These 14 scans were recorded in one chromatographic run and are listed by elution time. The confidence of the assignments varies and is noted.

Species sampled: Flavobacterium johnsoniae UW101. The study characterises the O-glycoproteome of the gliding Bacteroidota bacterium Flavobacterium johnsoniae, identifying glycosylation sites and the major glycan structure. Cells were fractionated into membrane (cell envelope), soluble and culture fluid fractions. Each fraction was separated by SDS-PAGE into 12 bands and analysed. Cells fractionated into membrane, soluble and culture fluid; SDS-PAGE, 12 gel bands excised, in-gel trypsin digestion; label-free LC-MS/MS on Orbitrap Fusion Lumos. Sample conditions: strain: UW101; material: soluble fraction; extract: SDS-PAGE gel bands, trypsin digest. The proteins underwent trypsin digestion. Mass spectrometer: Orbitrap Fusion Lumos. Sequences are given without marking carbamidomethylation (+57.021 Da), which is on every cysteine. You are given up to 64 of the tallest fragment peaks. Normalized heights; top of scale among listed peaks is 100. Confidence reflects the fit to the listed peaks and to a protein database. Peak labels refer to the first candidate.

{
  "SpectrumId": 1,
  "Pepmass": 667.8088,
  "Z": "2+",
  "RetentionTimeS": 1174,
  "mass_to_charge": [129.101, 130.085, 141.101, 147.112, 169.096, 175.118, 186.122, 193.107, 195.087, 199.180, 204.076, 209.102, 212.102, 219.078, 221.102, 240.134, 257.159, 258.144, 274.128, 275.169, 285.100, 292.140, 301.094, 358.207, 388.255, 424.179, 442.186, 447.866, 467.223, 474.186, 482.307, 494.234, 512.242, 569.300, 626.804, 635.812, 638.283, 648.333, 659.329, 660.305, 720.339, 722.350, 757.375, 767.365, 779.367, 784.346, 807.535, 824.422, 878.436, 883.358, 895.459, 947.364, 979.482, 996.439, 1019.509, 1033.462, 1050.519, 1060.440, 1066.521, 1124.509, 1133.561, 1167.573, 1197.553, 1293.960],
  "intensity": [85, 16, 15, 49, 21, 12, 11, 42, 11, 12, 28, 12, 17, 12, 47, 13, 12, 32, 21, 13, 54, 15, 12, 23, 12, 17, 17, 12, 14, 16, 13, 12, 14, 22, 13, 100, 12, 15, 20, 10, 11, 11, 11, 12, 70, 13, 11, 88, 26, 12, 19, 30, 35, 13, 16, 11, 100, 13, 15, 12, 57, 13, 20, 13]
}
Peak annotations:
147.112 → y1
275.169 → y2
388.255 → y3
722.350 → y6
779.367 → y7
878.436 → y8
979.482 → y9
1050.519 → y10
1197.553 → y11
285.100 → b2
947.364 → b9
474.186 → b9^2+
1060.440 → b10
129.101 → y1-H2O
130.085 → y1-NH3
257.159 → y2-H2O
258.144 → y2-NH3
1133.561 → y11-CH4SO
221.102 → b2-CH4SO
292.140 → b3-CH4SO
720.339 → b8-CH4SO
1124.509 → b11-CH4SO
635.812 → p-CH4SO^2+
Likeliest peptide: HM(ox)ATVGGNM(diox)LQK (prob. 90%)

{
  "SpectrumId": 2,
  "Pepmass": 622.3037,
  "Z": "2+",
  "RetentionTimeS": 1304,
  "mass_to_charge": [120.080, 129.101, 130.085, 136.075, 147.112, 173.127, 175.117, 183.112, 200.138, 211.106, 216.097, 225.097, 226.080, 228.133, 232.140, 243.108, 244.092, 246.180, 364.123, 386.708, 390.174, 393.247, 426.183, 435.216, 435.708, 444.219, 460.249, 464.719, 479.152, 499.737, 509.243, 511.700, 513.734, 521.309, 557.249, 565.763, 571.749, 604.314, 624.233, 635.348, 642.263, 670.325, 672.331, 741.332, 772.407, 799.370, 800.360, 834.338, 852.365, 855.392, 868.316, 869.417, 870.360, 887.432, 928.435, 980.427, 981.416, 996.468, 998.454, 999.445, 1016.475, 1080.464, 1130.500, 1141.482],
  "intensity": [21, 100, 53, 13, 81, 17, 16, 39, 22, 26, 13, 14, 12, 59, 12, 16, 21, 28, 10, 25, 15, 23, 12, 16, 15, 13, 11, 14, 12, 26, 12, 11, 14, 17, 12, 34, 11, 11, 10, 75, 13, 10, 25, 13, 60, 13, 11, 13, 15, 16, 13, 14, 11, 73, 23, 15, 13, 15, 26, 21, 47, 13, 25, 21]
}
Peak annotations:
147.112 → y1
246.180 → y2
393.247 → y3
521.309 → y4
635.348 → y5
772.407 → y6
386.708 → y6^2+
887.432 → y7
444.219 → y7^2+
1016.475 → y8
565.763 → y9^2+
228.133 → b2
426.183 → b7^2+
129.101 → y1-H2O
130.085 → y1-NH3
435.708 → y7-NH3^2+
999.445 → y8-NH3
499.737 → y8-H2O^2+
557.249 → y9-NH3^2+
211.106 → b2-NH3
834.338 → b7-NH3
1080.464 → b9-NH3
200.138 → a2
216.097 → internal NE-CO
226.080 → internal NE-H2O
243.108 → internal NQ
244.092 → internal NE
390.174 → internal NQF
120.080 → immonium F
Likeliest peptide: LNEN(deam)HNQFVK (prob. 99%)

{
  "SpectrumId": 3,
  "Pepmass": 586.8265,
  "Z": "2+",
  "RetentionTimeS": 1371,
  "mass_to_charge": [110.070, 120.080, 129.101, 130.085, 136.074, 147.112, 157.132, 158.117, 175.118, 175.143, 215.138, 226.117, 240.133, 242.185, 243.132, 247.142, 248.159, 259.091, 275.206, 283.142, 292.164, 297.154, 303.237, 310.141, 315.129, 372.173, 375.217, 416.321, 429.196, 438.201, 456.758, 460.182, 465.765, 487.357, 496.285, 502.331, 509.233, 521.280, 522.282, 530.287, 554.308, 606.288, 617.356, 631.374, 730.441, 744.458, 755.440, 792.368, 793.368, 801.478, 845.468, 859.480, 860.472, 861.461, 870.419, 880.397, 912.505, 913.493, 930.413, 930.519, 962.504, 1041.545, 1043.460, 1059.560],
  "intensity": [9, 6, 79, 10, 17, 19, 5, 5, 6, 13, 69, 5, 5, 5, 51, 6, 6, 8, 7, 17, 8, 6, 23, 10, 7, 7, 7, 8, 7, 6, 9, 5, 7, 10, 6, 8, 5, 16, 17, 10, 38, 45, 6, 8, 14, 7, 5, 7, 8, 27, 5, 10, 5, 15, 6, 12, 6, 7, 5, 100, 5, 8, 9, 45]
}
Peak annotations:
147.112 → y1
303.237 → y2
416.321 → y3
487.357 → y4
730.441 → y6
801.478 → y7
930.519 → y8
465.765 → y8^2+
1059.560 → y9
530.287 → y9^2+
243.132 → b2
372.173 → b3
870.419 → b8
129.101 → y1-H2O
130.085 → y1-NH3
912.505 → y8-H2O
913.493 → y8-NH3
456.758 → y8-H2O^2+
1041.545 → y9-H2O
521.280 → y9-H2O^2+
215.138 → a2
259.091 → internal EE
315.129 → internal EAN
Likeliest peptide: IEEANEALK(me2)K (prob. 85%) or another sequence or form (prob. 15%)

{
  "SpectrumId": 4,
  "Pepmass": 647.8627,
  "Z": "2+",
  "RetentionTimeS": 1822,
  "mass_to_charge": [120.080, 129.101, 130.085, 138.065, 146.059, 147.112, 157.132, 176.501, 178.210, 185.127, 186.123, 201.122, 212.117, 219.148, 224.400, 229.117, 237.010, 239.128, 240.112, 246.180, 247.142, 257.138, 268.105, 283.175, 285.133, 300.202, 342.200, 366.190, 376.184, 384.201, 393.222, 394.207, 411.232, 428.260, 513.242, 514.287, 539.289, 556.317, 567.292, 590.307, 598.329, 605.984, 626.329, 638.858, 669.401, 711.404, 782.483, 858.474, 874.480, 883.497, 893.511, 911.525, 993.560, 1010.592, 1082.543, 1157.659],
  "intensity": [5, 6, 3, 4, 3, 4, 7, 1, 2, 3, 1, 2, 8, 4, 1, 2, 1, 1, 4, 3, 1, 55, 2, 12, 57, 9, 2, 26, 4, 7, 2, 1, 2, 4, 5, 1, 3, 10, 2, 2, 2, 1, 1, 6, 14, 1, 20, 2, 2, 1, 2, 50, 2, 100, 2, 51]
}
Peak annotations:
300.202 → y2
428.260 → y3
556.317 → y4
669.401 → y5
782.483 → y6
911.525 → y7
1010.592 → y8
1157.659 → y9
285.133 → b2
384.201 → b3
513.242 → b4
626.329 → b5
186.123 → y1-NH3
283.175 → y2-NH3
411.232 → y3-NH3
539.289 → y4-NH3
893.511 → y7-H2O
993.560 → y8-NH3
366.190 → b3-H2O
257.138 → a2
598.329 → a5
638.858 → p-H2O^2+
201.122 → internal VE-CO
219.148 → internal FV-CO
229.117 → internal VE
247.142 → internal FV
342.200 → internal VEL
376.184 → internal FVE
120.080 → immonium F
Likeliest peptide: HFVELIQQPR(me2) (prob. 90%)

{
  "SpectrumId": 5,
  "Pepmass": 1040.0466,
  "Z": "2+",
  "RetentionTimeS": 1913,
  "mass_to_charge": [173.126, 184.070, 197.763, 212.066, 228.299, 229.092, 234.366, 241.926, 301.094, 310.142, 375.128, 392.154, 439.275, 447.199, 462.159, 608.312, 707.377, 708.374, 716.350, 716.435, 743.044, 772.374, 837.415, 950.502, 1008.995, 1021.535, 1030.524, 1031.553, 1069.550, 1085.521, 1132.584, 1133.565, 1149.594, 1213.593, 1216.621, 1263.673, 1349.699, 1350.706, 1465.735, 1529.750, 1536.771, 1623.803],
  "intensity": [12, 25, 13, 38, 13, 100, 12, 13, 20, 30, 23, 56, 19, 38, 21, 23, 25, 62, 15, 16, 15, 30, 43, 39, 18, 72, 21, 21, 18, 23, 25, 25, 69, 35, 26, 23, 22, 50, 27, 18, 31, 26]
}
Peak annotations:
310.142 → y2
447.199 → y3
1030.524 → y9
1216.621 → y11
608.312 → b7
707.377 → b8
950.502 → b11
Likeliest peptide: VSGGLHGVGVSVVNALSVHM(diox)K (prob. 40%) or another sequence or form (prob. 60%)

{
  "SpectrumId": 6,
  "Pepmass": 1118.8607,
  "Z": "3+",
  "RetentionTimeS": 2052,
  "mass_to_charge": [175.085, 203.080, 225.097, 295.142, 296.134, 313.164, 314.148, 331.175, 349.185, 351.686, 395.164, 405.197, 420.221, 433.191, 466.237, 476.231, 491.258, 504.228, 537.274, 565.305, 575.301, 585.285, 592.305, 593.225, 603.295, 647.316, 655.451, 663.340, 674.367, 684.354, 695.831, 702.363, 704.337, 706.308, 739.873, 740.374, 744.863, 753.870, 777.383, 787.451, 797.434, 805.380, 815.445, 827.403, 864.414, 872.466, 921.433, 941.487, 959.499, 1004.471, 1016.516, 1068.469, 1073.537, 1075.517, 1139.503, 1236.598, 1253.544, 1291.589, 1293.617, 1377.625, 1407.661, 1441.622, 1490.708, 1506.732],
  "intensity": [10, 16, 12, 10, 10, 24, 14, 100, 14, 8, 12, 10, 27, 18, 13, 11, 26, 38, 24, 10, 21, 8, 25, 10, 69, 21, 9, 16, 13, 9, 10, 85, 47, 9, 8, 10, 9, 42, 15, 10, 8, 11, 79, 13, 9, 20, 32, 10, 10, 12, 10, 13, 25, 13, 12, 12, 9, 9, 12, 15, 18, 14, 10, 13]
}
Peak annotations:
349.185 → y2
420.221 → y3
491.258 → y4
592.305 → y5
663.340 → y6
777.383 → y7
864.414 → y8
921.433 → y9
1068.469 → y10
1139.503 → y11
1253.544 → y12
1441.622 → y14
225.097 → b2
296.134 → b3
433.191 → b4
504.228 → b5
603.295 → b6
702.363 → b7
351.686 → b7^2+
815.445 → b8
872.466 → b9
959.499 → b10
1016.516 → b11
1073.537 → b12
537.274 → b12^2+
1236.598 → b13
1293.617 → b14
647.316 → b14^2+
1407.661 → b15
704.337 → b15^2+
1506.732 → b16
753.870 → b16^2+
827.403 → b17^2+
331.175 → y2-H2O
1004.471 → y10-CH4SO
1377.625 → y14-CH4SO
1490.708 → y15-CH4SO
585.285 → b6-H2O
684.354 → b7-H2O
797.434 → b8-H2O
941.487 → b10-H2O
744.863 → b16-H2O^2+
405.197 → a4
476.231 → a5
575.301 → a6
674.367 → a7
787.451 → a8
295.142 → internal FF
Likeliest peptide: HSAHAVVIGSGGYGNVFFLSTNAM(ox)GSNATAAW(ox)K (prob. 75%) or another sequence or form (prob. 25%)

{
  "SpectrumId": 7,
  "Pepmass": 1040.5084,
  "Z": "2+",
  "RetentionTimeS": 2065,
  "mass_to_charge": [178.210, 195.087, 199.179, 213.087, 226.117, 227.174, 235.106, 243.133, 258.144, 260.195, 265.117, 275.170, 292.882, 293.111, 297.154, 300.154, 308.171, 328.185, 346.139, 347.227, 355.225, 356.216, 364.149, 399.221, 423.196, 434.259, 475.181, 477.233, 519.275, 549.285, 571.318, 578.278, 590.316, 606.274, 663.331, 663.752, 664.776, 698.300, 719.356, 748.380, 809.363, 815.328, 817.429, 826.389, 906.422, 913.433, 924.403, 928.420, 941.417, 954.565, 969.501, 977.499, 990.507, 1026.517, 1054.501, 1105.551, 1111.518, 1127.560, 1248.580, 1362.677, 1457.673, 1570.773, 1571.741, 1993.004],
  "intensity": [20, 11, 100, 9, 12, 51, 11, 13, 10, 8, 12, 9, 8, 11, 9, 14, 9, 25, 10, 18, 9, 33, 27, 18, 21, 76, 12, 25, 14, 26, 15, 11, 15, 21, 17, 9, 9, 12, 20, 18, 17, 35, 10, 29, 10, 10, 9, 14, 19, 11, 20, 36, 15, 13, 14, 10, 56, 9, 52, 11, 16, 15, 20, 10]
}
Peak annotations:
260.195 → y2
347.227 → y3
434.259 → y4
549.285 → y5
663.331 → y6
826.389 → y7
941.417 → y8
1054.501 → y9
1111.518 → y10
1248.580 → y11
227.174 → b2
356.216 → b3
519.275 → b4
590.316 → b5
719.356 → b6
969.501 → b8
1026.517 → b9
809.363 → y7-NH3
199.179 → a2
195.087 → internal HG
235.106 → internal YA
243.133 → internal IE
265.117 → internal EY-CO
293.111 → internal EY
308.171 → internal IHG
346.139 → internal EYA-H2O
364.149 → internal EYA
423.196 → internal HGID
477.233 → internal IEYA
Likeliest peptide: LIEYAEIHGIDYNN(deam)SSIK (prob. 99%)

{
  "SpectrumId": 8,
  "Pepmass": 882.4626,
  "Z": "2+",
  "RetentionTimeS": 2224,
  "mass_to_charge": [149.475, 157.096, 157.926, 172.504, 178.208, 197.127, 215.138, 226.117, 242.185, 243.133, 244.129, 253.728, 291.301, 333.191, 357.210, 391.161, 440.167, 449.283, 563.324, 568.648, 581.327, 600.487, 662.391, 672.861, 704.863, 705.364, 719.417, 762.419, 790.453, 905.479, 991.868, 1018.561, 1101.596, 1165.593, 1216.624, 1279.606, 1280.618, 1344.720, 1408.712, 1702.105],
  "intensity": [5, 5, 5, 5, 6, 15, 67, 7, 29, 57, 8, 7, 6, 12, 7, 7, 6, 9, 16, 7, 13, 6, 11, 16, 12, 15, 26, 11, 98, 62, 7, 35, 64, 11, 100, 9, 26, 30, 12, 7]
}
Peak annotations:
449.283 → y3
563.324 → y4
662.391 → y5
719.417 → y6
790.453 → y7
905.479 → y8
1018.561 → y9
1165.593 → y10
1280.618 → y11
1408.712 → y12
704.863 → y12^2+
243.133 → b2
333.191 → y2-NH3
1101.596 → y10-CH4SO
1216.624 → y11-CH4SO
1344.720 → y12-CH4SO
672.861 → y12-CH4SO^2+
581.327 → b5-H2O
215.138 → a2
157.096 → internal GV
242.185 → internal IK
244.129 → internal KD
357.210 → internal IKD
391.161 → internal KDM(ox)
705.364 → y12^2+ iso1
Likeliest peptide: EIIKDM(ox)IDAGVNVFR(me2) (prob. 85%) or another sequence or form (prob. 15%)

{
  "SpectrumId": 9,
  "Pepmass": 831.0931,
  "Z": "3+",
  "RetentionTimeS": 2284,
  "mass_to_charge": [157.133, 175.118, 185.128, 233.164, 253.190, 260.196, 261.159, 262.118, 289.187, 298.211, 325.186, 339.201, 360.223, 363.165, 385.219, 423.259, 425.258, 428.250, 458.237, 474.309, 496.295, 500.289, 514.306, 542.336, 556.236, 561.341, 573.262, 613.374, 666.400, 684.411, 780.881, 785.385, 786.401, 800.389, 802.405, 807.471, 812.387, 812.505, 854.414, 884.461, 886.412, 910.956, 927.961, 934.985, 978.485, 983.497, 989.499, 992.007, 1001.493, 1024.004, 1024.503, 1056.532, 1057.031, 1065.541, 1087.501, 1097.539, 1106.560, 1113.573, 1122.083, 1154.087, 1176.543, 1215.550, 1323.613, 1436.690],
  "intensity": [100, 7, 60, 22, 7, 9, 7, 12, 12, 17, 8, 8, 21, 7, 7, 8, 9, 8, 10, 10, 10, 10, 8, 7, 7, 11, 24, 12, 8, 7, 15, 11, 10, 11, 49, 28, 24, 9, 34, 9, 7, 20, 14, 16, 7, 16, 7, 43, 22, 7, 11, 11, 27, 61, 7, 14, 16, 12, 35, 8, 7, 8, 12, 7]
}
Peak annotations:
260.196 → y2
423.259 → y3
807.471 → y6
1024.004 → y15^2+
1097.539 → y16^2+
1154.087 → y17^2+
185.128 → b2
298.211 → b3
1106.560 → y8-H2O
992.007 → y15-CH4SO^2+
1065.541 → y16-CH4SO^2+
1122.083 → y17-CH4SO^2+
157.133 → a2
363.165 → internal FNT
385.219 → internal DRL
1024.503 → y15^2+ iso1
Likeliest peptide: AIIFNTLQM(ox)YRW(ox)DRLDYLK (prob. 35%) or another sequence or form (prob. 65%)

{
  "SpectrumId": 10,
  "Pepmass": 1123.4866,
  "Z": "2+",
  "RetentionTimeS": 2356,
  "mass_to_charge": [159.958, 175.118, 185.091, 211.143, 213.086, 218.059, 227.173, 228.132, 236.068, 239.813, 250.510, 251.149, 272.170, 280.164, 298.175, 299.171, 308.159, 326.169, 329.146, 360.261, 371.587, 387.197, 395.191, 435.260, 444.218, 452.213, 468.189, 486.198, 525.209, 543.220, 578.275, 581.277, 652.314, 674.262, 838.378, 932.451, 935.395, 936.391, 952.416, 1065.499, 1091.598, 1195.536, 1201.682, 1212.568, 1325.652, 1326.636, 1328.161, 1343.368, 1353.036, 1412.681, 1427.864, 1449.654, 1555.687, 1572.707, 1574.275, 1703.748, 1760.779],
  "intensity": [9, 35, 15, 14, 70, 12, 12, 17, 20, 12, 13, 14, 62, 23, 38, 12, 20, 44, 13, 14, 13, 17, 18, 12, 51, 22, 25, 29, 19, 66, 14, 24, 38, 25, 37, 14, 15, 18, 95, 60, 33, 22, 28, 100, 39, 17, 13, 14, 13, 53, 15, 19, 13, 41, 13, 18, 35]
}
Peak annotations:
175.118 → y1
387.197 → y3
444.218 → y4
581.277 → y5
652.314 → y6
838.378 → y8
952.416 → y9
1065.499 → y10
1212.568 → y11
1325.652 → y12
1412.681 → y13
1572.707 → y14
1703.748 → y15
1760.779 → y16
213.086 → b2
326.169 → b3
486.198 → b4
543.220 → b5
674.262 → b6
935.395 → y9-NH3
1195.536 → y11-NH3
1555.687 → y14-NH3
308.159 → b3-H2O
468.189 → b4-H2O
525.209 → b5-H2O
185.091 → a2
298.175 → a3
218.059 → internal CG
228.132 → internal IN
Likeliest peptide: (+26)-EGICGMCSLFINGEAHGPDR (prob. 85%) or another sequence or form (prob. 15%)

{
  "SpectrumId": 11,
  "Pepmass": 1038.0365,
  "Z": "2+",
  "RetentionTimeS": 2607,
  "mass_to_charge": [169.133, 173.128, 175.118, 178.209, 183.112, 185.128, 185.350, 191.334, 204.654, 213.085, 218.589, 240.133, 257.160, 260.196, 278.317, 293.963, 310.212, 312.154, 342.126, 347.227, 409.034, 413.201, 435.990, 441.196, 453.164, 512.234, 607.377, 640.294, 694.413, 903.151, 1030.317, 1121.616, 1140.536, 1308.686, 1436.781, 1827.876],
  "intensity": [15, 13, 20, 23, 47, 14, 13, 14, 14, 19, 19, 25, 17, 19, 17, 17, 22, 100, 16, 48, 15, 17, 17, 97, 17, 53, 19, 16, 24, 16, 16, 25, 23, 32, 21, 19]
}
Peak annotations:
260.196 → y2
347.227 → y3
607.377 → y5
694.413 → y6
1121.616 → y10
183.112 → b2
312.154 → b3
441.196 → b4
512.234 → b5
640.294 → b6
413.201 → a4
185.128 → internal AI
257.160 → internal QK
Likeliest peptide: (+26)-VGEEAQKWNAIESFISLK (prob. 90%)

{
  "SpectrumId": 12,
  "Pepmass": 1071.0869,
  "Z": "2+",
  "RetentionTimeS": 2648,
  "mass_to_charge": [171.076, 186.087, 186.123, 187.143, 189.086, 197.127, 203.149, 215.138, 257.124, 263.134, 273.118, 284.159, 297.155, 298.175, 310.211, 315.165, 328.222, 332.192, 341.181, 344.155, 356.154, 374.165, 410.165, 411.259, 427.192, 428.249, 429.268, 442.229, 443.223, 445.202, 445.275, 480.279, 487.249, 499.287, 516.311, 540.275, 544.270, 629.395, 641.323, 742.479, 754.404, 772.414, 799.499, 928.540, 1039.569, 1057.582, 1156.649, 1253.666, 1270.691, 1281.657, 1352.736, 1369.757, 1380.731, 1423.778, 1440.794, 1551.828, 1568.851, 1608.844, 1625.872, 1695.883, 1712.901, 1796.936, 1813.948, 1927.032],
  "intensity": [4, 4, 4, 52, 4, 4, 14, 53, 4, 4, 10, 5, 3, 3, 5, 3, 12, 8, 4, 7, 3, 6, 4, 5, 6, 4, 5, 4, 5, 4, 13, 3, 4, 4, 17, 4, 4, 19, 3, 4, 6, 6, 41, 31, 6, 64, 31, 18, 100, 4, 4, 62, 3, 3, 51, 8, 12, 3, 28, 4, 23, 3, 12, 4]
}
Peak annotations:
203.149 → y1
332.192 → y2
445.275 → y3
516.311 → y4
629.395 → y5
742.479 → y6
799.499 → y7
928.540 → y8
1057.582 → y9
1156.649 → y10
1270.691 → y11
1369.757 → y12
1440.794 → y13
1568.851 → y14
1712.901 → y16
1813.948 → y17
1927.032 → y18
215.138 → b2
328.222 → b3
429.268 → b4
772.414 → b8
1625.872 → b16
186.123 → y1-NH3
315.165 → y2-NH3
428.249 → y3-NH3
499.287 → y4-NH3
1039.569 → y9-H2O
1253.666 → y11-NH3
1352.736 → y12-NH3
1423.778 → y13-NH3
1551.828 → y14-NH3
1695.883 → y16-NH3
1796.936 → y17-NH3
197.127 → b2-H2O
310.211 → b3-H2O
411.259 → b4-H2O
754.404 → b8-H2O
1608.844 → b16-NH3
187.143 → a2
171.076 → internal TS-H2O
186.087 → internal GQ
189.086 → internal TS
257.124 → internal GQA
273.118 → internal SGQ
344.155 → internal SGQA
374.165 → internal TSGQ
442.229 → internal VNVE
Likeliest peptide: TILTSGQAVNVEEGILALER(me2) (prob. 90%)

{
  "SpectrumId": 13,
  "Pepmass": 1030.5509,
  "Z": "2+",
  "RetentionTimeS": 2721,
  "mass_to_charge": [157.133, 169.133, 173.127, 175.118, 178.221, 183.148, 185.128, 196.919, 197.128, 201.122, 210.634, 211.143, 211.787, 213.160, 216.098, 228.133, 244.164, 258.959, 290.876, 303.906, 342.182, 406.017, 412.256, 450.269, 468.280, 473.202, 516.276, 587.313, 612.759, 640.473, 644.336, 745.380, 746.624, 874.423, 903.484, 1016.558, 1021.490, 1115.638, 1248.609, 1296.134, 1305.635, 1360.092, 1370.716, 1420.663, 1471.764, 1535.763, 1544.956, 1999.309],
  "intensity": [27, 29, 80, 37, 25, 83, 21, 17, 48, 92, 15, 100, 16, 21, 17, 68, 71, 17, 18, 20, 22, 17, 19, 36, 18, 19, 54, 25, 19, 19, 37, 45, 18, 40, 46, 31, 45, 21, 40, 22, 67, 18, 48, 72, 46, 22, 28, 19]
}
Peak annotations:
175.118 → y1
903.484 → y8
1016.558 → y9
1115.638 → y10
1535.763 → y14
185.128 → b2
412.256 → b4
1370.716 → y13-CH4SO
1471.764 → y14-CH4SO
157.133 → a2
Likeliest peptide: AIINITGM(ox)DVLGLTN(deam)QLTR (prob. 70%) or AIINITGM(ox)DVLGLTNQ(deam)LTR (prob. 15%) or another sequence or form (prob. 15%)
Same sequence; the site is what is uncertain.

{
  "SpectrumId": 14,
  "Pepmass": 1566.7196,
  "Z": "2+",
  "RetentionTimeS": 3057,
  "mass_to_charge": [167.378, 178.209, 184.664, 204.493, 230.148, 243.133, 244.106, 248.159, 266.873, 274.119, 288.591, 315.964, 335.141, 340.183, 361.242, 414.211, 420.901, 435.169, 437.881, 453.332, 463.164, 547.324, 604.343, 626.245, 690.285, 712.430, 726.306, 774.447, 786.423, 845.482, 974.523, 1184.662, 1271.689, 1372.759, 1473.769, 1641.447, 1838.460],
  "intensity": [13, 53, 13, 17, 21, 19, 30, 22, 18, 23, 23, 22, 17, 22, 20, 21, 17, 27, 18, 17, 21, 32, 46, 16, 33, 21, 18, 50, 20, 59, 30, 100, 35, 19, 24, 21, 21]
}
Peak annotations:
248.159 → y2
361.242 → y3
547.324 → y4
604.343 → y5
774.447 → y7
845.482 → y8
974.523 → y9
1184.662 → y11
1271.689 → y12
243.133 → b2
230.148 → y2-H2O
690.285 → b6-CH4SO
244.106 → internal GW
274.119 → internal CL
340.183 → internal PLE
414.211 → internal GLGW
Likeliest peptide: LEM(ox)GFCLYGN(deam)DINDTTSPLEAGLGWITK (prob. 55%) or LEM(ox)GFCLYGNDIN(deam)DTTSPLEAGLGWITK (prob. 35%)